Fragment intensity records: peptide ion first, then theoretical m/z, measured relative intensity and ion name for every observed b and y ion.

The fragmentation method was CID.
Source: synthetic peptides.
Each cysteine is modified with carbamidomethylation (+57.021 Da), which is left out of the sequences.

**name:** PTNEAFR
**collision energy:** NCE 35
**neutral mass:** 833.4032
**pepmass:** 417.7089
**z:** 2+
Mass | Relative intensity | label
175.119 | 1701 | y1
199.108 | 2340 | b2
313.151 | 638 | b3
318.659 | 425 | y5²⁺
322.187 | 1064 | y2
369.182 | 425 | y6²⁺
393.224 | 2553 | y3
442.193 | 1915 | b4
513.230 | 425 | b5
522.267 | 1701 | y4
636.310 | 9999 | y5
660.299 | 425 | b6
737.358 | 3830 | y6
END

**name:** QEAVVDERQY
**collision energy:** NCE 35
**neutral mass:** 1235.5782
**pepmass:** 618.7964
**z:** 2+
Mass | Relative intensity | label
258.108 | 600 | b2
310.140 | 200 | y2
329.146 | 900 | b3
428.214 | 1100 | b4
454.727 | 300 | y7²⁺
466.241 | 1400 | y3
490.246 | 300 | y8²⁺
527.282 | 600 | b5
528.259 | 1300 | b9²⁺
595.283 | 3100 | y4
642.309 | 700 | b6
710.310 | 7900 | y5
771.352 | 200 | b7
809.379 | 9999 | y6
908.447 | 1300 | y7
927.453 | 300 | b8
979.484 | 1800 | y8
END

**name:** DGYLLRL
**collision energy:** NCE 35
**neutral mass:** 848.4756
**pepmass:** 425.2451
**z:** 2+
Mass | Relative intensity | label
132.102 | 500 | y1
173.056 | 400 | b2
288.203 | 2500 | y2
336.119 | 6401 | b3
339.221 | 1700 | y5²⁺
359.698 | 1800 | b6²⁺
367.732 | 300 | y6²⁺
401.287 | 7499 | y3
449.203 | 3200 | b4
514.371 | 9999 | y4
562.287 | 1200 | b5
677.434 | 1200 | y5
718.388 | 1999 | b6
END

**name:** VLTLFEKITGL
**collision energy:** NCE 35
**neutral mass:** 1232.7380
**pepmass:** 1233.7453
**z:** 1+
Mass | Relative intensity | label
531.350 | 500 | y5
574.360 | 400 | b5
660.393 | 400 | y6
703.403 | 1000 | b6
807.461 | 400 | y7
831.497 | 1700 | b7
920.545 | 200 | y8
944.582 | 9999 | b8
1021.593 | 300 | y9
1045.629 | 5800 | b9
1102.651 | 4599 | b10
END